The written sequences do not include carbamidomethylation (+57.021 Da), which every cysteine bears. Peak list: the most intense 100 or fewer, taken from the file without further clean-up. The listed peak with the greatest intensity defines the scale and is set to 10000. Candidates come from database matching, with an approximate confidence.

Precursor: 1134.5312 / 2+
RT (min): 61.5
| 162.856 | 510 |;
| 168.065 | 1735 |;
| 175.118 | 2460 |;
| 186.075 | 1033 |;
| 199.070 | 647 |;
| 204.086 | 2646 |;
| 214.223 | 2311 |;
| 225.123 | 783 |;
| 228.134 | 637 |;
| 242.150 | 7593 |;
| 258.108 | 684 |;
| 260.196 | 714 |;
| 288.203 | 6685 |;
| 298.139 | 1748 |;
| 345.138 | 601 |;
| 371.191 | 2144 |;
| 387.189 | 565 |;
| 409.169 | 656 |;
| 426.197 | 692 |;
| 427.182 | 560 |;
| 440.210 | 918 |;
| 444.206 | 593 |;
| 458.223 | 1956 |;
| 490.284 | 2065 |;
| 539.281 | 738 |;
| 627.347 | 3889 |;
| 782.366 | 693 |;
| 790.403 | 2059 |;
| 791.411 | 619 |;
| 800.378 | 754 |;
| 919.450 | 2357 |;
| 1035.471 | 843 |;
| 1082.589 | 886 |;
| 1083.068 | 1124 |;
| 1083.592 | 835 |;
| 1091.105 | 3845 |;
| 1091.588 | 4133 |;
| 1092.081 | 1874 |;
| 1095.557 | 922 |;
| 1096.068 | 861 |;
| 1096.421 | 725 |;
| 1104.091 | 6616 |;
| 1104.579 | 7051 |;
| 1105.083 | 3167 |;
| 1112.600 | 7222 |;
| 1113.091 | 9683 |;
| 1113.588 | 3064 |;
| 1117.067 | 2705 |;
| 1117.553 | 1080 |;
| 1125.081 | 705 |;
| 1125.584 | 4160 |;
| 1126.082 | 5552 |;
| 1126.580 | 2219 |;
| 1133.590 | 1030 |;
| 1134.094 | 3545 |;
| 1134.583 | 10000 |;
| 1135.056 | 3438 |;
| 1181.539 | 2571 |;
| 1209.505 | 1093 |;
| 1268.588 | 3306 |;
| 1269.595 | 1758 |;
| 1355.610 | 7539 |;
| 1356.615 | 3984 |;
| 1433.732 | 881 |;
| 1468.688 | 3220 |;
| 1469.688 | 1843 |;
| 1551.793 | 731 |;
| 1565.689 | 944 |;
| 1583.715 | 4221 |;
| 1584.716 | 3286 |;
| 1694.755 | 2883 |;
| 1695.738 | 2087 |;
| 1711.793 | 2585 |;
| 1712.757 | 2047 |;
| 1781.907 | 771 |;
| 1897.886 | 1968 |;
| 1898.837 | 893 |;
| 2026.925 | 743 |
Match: LQESVQDLSSFDEYHTEIK - 90%
Elemental formula: C99H150N24O37; Calculated mass: 2267.0594 Da; Mass error: -5.1 ppm; Bond coverage: 14 of 18; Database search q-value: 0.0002; Species: Dreissena polymorpha; Measured neutral mass: 2267.048 Da
Peak labels:
260.196: y(2)
490.284: y(4)
627.347: y(5)
790.403: y(6)
919.450: y(7)
1181.539: y(9)
1268.588: y(10)
1355.610: y(11)
1468.688: y(12)
1583.715: y(13)
1711.793: y(14)
1897.886: y(16)
2026.925: y(17)
242.150: b(2)
371.191: b(3)
458.223: b(4)
800.378: b(7)
1565.689: y(13)-H2O
1694.755: y(14)-NH3
225.123: b(2)-NH3
440.210: b(4)-H2O
539.281: b(5)-H2O
782.366: b(7)-H2O
228.134: internal VQ
258.108: internal QE
345.138: internal QES
444.206: internal QESV
791.411: y(6) iso1
1269.595: y(10) iso1
1356.615: y(11) iso1
1469.688: y(12) iso1
1584.716: y(13) iso1

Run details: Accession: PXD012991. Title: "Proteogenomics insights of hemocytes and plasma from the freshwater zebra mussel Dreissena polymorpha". The origin of the sample is Dreissena polymorpha. Digestion of the proteins employed trypsin. The experiment used Q Exactive as its mass spectrometer.